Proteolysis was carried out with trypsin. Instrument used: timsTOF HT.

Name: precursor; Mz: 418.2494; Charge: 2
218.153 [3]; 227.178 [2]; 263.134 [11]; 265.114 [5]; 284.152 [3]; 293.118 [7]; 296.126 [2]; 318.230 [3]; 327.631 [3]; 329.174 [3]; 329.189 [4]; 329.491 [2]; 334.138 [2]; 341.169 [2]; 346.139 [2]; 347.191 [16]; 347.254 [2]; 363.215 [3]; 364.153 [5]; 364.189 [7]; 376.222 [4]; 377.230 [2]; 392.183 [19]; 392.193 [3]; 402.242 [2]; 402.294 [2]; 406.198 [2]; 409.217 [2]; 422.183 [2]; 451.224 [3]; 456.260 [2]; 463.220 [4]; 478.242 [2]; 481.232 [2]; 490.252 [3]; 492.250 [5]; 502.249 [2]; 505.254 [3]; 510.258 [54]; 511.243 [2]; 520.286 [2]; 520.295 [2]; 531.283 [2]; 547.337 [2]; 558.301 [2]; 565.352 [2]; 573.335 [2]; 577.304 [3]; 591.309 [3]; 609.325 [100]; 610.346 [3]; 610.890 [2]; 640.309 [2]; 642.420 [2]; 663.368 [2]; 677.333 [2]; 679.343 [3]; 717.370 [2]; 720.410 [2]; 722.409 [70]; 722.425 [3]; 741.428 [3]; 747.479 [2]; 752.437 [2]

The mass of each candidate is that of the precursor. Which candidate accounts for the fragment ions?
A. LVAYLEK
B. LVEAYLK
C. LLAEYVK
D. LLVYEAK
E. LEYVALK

The answer is LLVYEAK, option D.

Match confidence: probable
Ions assigned: 609.325 y5; 722.409 y6; 510.258 y4; 392.183 VYE internal; 347.191 y3; 492.250 y4-H2O; 364.153 YEA internal; 463.220 VYEA internal; 376.222 LVY internal; 218.153 y2; 591.309 y5-H2O; 227.178 b2; 346.139 YEA-H2O internal